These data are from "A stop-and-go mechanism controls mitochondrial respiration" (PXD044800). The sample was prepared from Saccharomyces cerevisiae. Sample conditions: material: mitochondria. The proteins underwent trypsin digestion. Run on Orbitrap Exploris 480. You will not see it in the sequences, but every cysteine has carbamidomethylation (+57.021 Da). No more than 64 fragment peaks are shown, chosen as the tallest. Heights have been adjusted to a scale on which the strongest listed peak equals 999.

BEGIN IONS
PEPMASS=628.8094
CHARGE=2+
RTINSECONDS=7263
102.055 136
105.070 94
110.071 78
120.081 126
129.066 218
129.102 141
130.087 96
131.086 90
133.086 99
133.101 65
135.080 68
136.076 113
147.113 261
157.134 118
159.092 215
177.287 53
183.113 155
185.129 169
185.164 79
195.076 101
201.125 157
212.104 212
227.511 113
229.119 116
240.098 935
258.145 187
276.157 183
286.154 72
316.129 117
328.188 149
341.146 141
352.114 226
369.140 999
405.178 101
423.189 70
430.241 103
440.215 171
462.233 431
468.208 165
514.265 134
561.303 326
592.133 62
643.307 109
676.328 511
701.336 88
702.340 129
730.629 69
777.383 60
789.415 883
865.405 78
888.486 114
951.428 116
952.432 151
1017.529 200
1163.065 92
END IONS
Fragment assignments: immonium E at 102.055 | y1-H2O at 129.102 | y1-NH3 at 130.087 | y1 at 147.113 | immonium W at 159.092 | int(EV-CO) at 201.125 | a2 at 212.104 | int(EV) at 229.119 | b2 at 240.098 | y2-H2O at 258.145 | y2 at 276.157 | int(VW) at 286.154 | int(WE) at 316.129 | int(VLD) at 328.188 | a3 at 341.146 | b3-NH3 at 352.114 | b3 at 369.140 | a4 at 440.215 | y3 at 462.233 | b4 at 468.208 | int(LDVW) at 514.265 | y4 at 561.303 | y5 at 676.328 | b7-H2O at 777.383 | y6 at 789.415 | y7 at 888.486 | y8 at 1017.529
Best match: [Glu->pyro-Glu]-EQEVLDVWEK
Reliability: likely